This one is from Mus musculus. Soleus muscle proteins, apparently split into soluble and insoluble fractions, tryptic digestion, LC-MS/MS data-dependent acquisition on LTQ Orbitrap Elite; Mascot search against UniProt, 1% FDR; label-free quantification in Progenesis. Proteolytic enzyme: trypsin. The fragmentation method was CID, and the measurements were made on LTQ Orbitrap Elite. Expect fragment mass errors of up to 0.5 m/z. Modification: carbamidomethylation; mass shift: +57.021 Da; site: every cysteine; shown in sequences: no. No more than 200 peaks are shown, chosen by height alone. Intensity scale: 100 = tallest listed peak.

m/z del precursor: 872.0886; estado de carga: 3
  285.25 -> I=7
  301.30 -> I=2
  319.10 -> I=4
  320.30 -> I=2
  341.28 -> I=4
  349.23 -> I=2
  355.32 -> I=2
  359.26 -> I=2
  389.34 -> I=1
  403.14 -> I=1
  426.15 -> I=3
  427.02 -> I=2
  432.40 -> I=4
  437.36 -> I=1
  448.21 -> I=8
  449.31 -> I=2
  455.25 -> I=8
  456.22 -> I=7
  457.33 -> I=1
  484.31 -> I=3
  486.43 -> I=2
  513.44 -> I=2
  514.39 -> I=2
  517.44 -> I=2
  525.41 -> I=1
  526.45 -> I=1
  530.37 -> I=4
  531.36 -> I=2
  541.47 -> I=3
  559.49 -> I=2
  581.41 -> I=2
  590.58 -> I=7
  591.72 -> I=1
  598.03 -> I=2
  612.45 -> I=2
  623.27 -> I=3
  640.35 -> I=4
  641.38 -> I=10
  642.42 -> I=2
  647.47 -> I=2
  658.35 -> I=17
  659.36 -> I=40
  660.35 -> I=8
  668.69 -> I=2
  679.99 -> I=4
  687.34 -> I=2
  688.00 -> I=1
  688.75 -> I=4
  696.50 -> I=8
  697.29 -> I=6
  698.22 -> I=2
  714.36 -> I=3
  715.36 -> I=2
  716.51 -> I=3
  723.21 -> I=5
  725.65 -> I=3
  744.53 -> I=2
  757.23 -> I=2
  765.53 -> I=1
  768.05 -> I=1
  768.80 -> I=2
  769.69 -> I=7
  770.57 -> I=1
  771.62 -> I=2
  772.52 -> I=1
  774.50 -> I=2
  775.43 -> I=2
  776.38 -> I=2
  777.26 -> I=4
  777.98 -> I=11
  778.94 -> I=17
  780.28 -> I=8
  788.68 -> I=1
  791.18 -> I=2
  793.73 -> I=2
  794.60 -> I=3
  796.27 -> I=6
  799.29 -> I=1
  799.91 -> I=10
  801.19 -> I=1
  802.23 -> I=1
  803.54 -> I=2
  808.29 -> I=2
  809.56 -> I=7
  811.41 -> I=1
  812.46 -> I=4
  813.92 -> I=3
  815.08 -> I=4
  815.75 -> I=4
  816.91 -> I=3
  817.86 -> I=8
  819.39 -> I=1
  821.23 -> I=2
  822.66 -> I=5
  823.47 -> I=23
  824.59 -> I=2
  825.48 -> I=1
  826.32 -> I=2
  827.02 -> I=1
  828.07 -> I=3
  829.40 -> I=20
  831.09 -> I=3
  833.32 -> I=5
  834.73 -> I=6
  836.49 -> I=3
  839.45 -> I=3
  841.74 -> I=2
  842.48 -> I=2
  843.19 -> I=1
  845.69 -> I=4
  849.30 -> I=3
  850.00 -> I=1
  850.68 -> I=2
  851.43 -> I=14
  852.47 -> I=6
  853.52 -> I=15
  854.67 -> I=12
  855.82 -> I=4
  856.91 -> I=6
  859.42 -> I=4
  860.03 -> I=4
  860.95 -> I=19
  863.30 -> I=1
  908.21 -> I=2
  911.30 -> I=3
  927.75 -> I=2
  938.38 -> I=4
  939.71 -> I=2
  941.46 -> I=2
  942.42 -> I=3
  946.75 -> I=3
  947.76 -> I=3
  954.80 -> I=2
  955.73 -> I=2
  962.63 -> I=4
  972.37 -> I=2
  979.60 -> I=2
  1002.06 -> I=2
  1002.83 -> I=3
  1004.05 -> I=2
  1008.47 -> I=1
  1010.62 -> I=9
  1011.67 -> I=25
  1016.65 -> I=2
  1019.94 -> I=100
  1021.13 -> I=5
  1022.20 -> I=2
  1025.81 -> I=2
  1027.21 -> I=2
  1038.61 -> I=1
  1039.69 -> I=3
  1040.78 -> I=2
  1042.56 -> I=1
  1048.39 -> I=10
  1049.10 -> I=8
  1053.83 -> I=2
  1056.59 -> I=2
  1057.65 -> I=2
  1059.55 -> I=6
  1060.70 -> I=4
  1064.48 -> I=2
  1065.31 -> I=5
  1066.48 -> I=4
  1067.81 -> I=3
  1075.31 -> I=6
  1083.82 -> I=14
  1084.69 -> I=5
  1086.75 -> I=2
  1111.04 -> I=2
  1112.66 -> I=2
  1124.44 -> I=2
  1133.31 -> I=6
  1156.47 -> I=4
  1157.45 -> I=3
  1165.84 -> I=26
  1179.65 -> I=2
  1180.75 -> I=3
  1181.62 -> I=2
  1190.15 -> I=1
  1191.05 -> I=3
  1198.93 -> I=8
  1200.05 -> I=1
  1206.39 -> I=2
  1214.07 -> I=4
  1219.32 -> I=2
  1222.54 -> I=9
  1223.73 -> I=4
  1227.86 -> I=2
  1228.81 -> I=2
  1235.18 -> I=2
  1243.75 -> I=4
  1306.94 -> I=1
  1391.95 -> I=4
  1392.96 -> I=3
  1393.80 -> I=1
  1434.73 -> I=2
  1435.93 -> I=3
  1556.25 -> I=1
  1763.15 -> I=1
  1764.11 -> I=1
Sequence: no reliable match
Precursor neutral mass: 2613.244 Da